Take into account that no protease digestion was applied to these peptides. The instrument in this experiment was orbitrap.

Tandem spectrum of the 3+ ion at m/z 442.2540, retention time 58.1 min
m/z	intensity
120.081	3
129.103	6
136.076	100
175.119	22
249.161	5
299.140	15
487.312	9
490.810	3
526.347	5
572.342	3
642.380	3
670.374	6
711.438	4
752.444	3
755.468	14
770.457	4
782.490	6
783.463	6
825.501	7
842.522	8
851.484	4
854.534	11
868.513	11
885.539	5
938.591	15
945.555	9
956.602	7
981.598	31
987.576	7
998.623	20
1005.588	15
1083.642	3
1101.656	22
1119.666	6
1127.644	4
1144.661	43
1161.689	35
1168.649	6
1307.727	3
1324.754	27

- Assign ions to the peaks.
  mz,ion
175.119,y1
487.312,y4
885.539,y7
998.623,y8
1161.689,y9
868.513,y7-NH3
981.598,y8-NH3
490.810,y8-H2O(2+)
1144.661,y9-NH3
572.342,y9-H2O(2+)
299.140,a2
1324.754,p
136.076,imm Y

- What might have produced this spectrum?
  1) YYLLREGVRR, 99%

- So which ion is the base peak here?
  Ion: imm Y. m/z: 136.076. Corresponds to the immonium ion of tyrosine.

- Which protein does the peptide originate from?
  Testis-specific Y-encoded-like protein 1 (TSPYL1, Q9H0U9), residues 407 to 416.